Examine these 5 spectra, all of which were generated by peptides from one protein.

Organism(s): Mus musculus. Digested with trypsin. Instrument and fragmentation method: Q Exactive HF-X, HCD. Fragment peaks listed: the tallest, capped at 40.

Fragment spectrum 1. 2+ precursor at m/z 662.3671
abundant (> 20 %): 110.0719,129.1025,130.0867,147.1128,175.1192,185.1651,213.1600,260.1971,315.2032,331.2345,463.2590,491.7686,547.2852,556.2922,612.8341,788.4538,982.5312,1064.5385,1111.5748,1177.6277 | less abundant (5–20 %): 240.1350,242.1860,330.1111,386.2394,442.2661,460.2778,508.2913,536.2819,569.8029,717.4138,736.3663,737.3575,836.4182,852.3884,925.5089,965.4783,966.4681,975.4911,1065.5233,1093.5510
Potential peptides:
- VLEGHAEKEALK [0.99]
Fragment annotation:
185.1651	a2
147.1128	y1
129.1025	y1-H2O
213.1600	b2
556.2922	y10^2+
612.8341	y11^2+
130.0867	y1-NH3
788.4538	y7
1111.5748	y10
982.5312	y9
491.7686	y9^2+
260.1971	y2
110.0719	H immonium
1177.6277	b11
1064.5385	b10
547.2852	y10-H2O^2+
463.2590	y8^2+
331.2345	y3
717.4138	y6
925.5089	y8
536.2819	b5
508.2913	a5
736.3663	b7
975.4911	b9-H2O
442.2661	y4-H2O
460.2778	y4
242.1860	y2-H2O

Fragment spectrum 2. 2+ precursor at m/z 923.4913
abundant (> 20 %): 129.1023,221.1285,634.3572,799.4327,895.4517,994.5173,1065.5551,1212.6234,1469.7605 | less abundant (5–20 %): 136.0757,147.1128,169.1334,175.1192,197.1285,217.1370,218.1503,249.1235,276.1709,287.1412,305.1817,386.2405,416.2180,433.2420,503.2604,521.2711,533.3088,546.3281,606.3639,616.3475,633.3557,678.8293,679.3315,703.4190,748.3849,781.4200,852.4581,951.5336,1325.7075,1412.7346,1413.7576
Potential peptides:
- TFKGSIFAVFDSIQSAK [0.99]
Fragment annotation:
129.1023	y1-H2O
1212.6234	y11
221.1285	a2
799.4327	y15^2+
895.4517	y8
1469.7605	y14
1065.5551	y10
634.3572	b6
994.5173	y9
633.3557	y6
305.1817	y3
433.2420	y4
147.1128	y1
521.2711	b5
1325.7075	y12
748.3849	y7
416.2180	y4-NH3
386.2405	internal KGSI
249.1235	b2
218.1503	y2
616.3475	b6-H2O
503.2604	b5-H2O
951.5336	b9
1412.7346	y13
276.1709	internal FK
781.4200	b7
852.4581	b8
606.3639	a6
1413.7576	b13
546.3281	y5

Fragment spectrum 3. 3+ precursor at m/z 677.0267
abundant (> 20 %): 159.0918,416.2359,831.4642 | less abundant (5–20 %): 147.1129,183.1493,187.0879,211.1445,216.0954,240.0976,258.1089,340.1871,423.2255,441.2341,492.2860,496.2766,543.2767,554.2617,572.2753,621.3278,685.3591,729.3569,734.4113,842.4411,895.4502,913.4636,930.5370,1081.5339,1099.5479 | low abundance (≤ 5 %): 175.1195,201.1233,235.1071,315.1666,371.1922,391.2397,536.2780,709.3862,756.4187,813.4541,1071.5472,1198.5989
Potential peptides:
- EQIKLDEGWVPLETMIK [0.99]
Fragment annotation:
831.4642	y7
159.0918	W immonium
416.2359	y7^2+
572.2753	internal PLETM
183.1493	internal PL-CO
621.3278	y5
734.4113	y6
340.1871	internal PLE
492.2860	y4
913.4636	b8
147.1129	y1
1099.5479	b9
441.2341	internal PLET
685.3591	internal PLETMI
895.4502	b8-H2O
211.1445	internal PL
258.1089	b2
240.0976	b2-H2O
1081.5339	b9-H2O
930.5370	y8
813.4541	y7-H2O
1071.5472	a9
709.3862	b6-H2O
391.2397	y3
371.1922	b3

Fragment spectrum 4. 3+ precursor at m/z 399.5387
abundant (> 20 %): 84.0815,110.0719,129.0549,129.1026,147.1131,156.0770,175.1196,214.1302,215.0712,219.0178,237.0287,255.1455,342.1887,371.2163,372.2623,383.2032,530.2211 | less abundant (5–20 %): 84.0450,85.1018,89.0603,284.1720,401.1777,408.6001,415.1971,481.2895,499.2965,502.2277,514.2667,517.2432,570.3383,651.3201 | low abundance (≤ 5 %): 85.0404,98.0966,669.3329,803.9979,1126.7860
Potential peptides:
- DREEPASKHK [0.99]
Fragment annotation:
84.0815	K-NH3 immonium
110.0719	H immonium
530.2211	b4
129.1026	y1-H2O
147.1131	y1
284.1720	y2
499.2965	y4
401.1777	b3
570.3383	y5
502.2277	a4
84.0450	E-H2O immonium
415.1971	internal REE
481.2895	y4-H2O
517.2432	b9-NH3^2+

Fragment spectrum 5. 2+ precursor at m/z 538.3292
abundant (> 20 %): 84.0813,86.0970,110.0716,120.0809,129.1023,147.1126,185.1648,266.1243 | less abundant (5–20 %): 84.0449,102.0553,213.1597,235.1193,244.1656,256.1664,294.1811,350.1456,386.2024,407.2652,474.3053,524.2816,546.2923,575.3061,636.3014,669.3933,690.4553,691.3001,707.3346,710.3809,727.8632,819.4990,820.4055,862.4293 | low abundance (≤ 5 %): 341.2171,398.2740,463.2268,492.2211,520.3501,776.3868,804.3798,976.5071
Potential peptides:
- GAKEGIILFK [0.99]
Fragment annotation:
129.1023	y1-H2O
86.0970	L/I immonium
84.0813	K-NH3 immonium
147.1126	y1
120.0809	F immonium
102.0553	E immonium
294.1811	y2
84.0449	E-H2O immonium
819.4990	y7
690.4553	y6
474.3053	y8^2+
407.2652	y3
386.2024	b4
669.3933	b7
520.3501	y4
Likely co-fragmented peptide: VGVLAASMEAK (2+, m/z 538.29): b3 256.1664, y6 636.3014, y7 707.3346, y10 976.5071

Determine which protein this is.
Lupus La protein homolog (Ssb, P32067).

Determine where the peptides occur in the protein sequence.
EQIKLDEGWVPLETMIK (38-54), TFKGSIFAVFDSIQSAK (149-165), GAKEGIILFK (266-275), VLEGHAEKEALK (304-315), DREEPASKHK (397-406).

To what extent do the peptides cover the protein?
In residues: 66 of 415, or 16%.